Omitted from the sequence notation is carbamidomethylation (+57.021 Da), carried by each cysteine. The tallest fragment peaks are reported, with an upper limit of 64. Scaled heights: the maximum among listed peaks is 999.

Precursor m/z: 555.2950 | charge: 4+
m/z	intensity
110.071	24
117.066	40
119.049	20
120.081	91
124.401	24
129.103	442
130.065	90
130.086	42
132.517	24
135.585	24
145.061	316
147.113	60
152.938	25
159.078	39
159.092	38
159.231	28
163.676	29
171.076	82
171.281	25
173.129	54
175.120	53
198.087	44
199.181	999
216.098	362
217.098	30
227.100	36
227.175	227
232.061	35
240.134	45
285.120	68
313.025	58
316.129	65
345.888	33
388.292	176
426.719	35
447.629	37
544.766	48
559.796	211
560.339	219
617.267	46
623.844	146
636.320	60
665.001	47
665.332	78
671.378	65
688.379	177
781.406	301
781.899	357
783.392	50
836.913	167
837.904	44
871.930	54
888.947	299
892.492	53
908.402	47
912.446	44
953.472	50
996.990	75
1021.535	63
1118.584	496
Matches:
1. LISGASQWEKPEGFQGDLKK (99%)
Mods: none
Matched intensity: 71%
Cleavages seen: 10 of 19
Protein match: WW domain-binding protein 4 (WBP4, O75554)
Location: 143-162
Protein's organism: Homo sapiens
Observed mass: 2217.151 Da
Peak identities:
* 147.113 = y1
* 388.292 = y3
* 560.339 = y5
* 892.492 = y8
* 1021.535 = y9
* 1118.584 = y10
* 559.796 = y10^2+
* 623.844 = y11^2+
* 781.406 = y13^2+
* 888.947 = y15^2+
* 227.175 = b2
* 129.103 = y1-18
* 130.086 = y1-17
* 671.378 = y6-17
* 836.913 = y14-17^2+
* 199.181 = a2
* 117.066 = SG-28 internal
* 145.061 = SG internal
* 159.078 = AS internal
* 198.087 = SQ-18 internal
* 216.098 = SQ internal
* 316.129 = WE internal
* 120.081 = imm(F)
* 159.092 = imm(W)

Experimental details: Organism(s): Homo sapiens. Peptide fragmentation: HCD.